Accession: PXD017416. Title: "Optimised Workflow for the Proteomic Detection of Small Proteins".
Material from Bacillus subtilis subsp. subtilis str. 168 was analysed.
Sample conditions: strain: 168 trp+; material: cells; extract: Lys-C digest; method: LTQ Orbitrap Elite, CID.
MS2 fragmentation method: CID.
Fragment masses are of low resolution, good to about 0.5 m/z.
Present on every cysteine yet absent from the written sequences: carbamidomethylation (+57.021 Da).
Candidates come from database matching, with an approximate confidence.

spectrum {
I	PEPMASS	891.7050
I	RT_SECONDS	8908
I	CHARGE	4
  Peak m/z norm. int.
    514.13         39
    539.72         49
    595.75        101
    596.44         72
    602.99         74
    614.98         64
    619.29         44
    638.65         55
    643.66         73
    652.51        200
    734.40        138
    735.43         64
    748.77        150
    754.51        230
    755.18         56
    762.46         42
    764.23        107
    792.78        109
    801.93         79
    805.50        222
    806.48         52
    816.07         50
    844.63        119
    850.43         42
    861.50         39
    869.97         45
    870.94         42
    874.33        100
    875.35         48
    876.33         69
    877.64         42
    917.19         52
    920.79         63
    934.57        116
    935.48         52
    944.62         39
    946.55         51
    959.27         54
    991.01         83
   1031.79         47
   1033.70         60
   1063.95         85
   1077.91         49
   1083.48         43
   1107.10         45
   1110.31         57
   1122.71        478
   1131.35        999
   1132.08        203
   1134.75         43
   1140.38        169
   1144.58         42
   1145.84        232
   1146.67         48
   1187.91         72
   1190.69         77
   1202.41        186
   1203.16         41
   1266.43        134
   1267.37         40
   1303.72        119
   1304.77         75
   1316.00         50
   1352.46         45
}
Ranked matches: {"YRSQNIVTDLLPALDSFERALQVEADNEQTK": "99%"}
Modifications: none
Monoisotopic mass: 3562.7904 Da
Organism: Bacillus subtilis
Residues whose order the peaks leave open: Y1-I6, T8-L10, P12-R19, V23-E24, N27-E28, Q29-K31
Identified fragments:
595.75  b10++
619.29  y5
652.51  b11++
734.40  y6
735.43  y6 isotope
754.51  y20+++
762.46  b6
764.23  b20+++
805.50  y7
806.48  y7 isotope
844.63  b22+++ or b7-NH3
861.50  b7
934.57  y8 or a8
1063.95  b28+++
1110.31  b19++
1131.35  y20++
1144.58  y10-NH3
1145.84  b20++
1187.91  y21++
1190.69  b10
1202.41  b21++
1266.43  b22++
1303.72  b11
1304.77  b11 isotope
1352.46  y24++